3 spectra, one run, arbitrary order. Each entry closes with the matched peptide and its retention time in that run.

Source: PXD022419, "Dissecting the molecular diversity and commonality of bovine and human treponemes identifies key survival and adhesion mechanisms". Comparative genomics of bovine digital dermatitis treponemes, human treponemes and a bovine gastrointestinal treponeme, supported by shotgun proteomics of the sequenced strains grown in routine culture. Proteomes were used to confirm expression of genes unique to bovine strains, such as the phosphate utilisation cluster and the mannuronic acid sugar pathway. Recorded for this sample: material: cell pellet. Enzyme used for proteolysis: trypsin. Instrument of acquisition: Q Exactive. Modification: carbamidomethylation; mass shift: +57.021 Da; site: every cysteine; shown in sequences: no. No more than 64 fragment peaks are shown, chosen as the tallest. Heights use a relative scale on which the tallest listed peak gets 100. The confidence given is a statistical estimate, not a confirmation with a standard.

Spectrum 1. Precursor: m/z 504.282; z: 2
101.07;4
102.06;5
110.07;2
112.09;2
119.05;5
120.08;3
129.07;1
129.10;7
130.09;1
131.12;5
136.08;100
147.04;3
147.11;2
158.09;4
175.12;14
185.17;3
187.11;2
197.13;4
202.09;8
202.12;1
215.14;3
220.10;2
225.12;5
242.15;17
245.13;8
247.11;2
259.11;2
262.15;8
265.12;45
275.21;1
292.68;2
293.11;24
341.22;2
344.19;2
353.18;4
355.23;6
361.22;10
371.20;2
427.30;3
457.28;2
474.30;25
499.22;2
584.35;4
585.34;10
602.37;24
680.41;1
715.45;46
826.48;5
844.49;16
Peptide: YELQLVSR (prob. 99%)
Identified fragments:
101.07;4 Imm-Q
102.06;5 Imm-E
110.07;2 ?
112.09;2 Imm-R-NH3
119.05;5 ?
120.08;3 ?
129.07;1 ?
129.10;7 ?
130.09;1 ?
131.12;5 ?
136.08;100 Imm-Y
147.04;3 ?
147.11;2 ?
158.09;4 y1-NH3
175.12;14 y1
185.17;3 ?
187.11;2 int(VS)
197.13;4 ?
202.09;8 ?
202.12;1 ?
215.14;3 ?
220.10;2 ?
225.12;5 ?
242.15;17 int(LQ)
245.13;8 y2-NH3
247.11;2 ?
259.11;2 ?
262.15;8 y2
265.12;45 a2
275.21;1 ?
292.68;2 y5-H2O²⁺
293.11;24 b2
341.22;2 int(QLV)
344.19;2 y3-NH3
353.18;4 int(ELQ-H2O)
355.23;6 int(LQL)
361.22;10 y3
371.20;2 int(ELQ)
427.30;3 ?
457.28;2 y4-NH3
474.30;25 y4
499.22;2 ?
584.35;4 y5-H2O
585.34;10 y5-NH3
602.37;24 y5
680.41;1 ?
715.45;46 y6
826.48;5 y7-H2O
844.49;16 y7
Eluted at 44.5 min

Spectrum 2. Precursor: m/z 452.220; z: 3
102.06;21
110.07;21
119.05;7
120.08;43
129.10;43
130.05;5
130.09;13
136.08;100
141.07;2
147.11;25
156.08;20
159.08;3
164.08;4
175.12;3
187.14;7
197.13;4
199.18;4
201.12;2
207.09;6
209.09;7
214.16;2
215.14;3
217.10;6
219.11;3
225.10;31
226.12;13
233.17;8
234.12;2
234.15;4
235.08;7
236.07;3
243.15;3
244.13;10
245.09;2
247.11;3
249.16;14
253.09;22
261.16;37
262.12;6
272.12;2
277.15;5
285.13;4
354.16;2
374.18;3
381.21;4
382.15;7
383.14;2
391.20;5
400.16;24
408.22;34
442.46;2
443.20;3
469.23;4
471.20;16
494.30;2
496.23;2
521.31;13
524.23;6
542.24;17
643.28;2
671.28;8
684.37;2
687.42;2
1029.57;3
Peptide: N(+0.98)HFAAEYIFNK (prob. 99%)
Identified fragments:
102.06;21 Imm-E
110.07;21 Imm-H
119.05;7 ?
120.08;43 Imm-F
129.10;43 y1-H2O
130.05;5 ?
130.09;13 y1-NH3
136.08;100 Imm-Y
141.07;2 ?
147.11;25 y1
156.08;20 ?
159.08;3 ?
164.08;4 ?
175.12;3 ?
187.14;7 ?
197.13;4 ?
199.18;4 ?
201.12;2 ?
207.09;6 ?
209.09;7 ?
214.16;2 ?
215.14;3 ?
217.10;6 ?
219.11;3 int(FA)
225.10;31 a2
226.12;13 ?
233.17;8 ?
234.12;2 int(FN-CO)
234.15;4 ?
235.08;7 b2-H2O
236.07;3 b2-NH3
243.15;3 y2-H2O
244.13;10 y2-NH3
245.09;2 ?
247.11;3 ?
249.16;14 int(YI-CO)
253.09;22 b2
261.16;37 y2
262.12;6 int(FN)
272.12;2 int(AAE)
277.15;5 int(YI)
285.13;4 int(HF)
354.16;2 ?
374.18;3 ?
381.21;4 ?
382.15;7 b3-H2O
383.14;2 ?
391.20;5 y3-NH3
400.16;24 b3
408.22;34 y3
442.46;2 ?
443.20;3 a4
469.23;4 ?
471.20;16 b4
494.30;2 ?
496.23;2 ?
521.31;13 y4
524.23;6 b5-H2O
542.24;17 b5
643.28;2 ?
671.28;8 b6
684.37;2 y5
687.42;2 ?
1029.57;3 ?
Eluted at 51.7 min

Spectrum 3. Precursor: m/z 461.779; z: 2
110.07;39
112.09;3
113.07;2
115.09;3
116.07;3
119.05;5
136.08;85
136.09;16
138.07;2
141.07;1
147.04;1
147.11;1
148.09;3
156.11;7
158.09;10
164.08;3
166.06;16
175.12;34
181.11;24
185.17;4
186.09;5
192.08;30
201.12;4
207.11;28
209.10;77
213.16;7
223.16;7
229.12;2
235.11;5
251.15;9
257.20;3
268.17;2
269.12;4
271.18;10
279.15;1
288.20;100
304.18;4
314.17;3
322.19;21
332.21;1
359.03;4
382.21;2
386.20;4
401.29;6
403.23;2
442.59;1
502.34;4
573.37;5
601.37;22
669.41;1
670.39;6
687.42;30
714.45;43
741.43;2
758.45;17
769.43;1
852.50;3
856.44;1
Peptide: AHLVVDLR (prob. 98%)
Identified fragments:
110.07;39 Imm-H
112.09;3 Imm-R-NH3
113.07;2 ?
115.09;3 ?
116.07;3 ?
119.05;5 ?
136.08;85 ?
136.09;16 ?
138.07;2 ?
141.07;1 ?
147.04;1 ?
147.11;1 ?
148.09;3 ?
156.11;7 ?
158.09;10 y1-NH3
164.08;3 ?
166.06;16 ?
175.12;34 y1
181.11;24 a2
185.17;4 int(LV-CO)
186.09;5 ?
192.08;30 ?
201.12;4 int(DL-CO)
207.11;28 ?
209.10;77 b2
213.16;7 int(LV)
223.16;7 int(HL-CO)
229.12;2 int(DL)
235.11;5 ?
251.15;9 int(HL)
257.20;3 ?
268.17;2 ?
269.12;4 ?
271.18;10 y2-NH3
279.15;1 ?
288.20;100 y2
304.18;4 b3-H2O
314.17;3 int(VVD)
322.19;21 b3
332.21;1 ?
359.03;4 ?
382.21;2 ?
386.20;4 y3-NH3
401.29;6 ?
403.23;2 y3
442.59;1 ?
502.34;4 ?
573.37;5 ?
601.37;22 y5
669.41;1 ?
670.39;6 ?
687.42;30 ?
714.45;43 y6
741.43;2 ?
758.45;17 ?
769.43;1 ?
852.50;3 ?
856.44;1 ?
Eluted at 34.1 min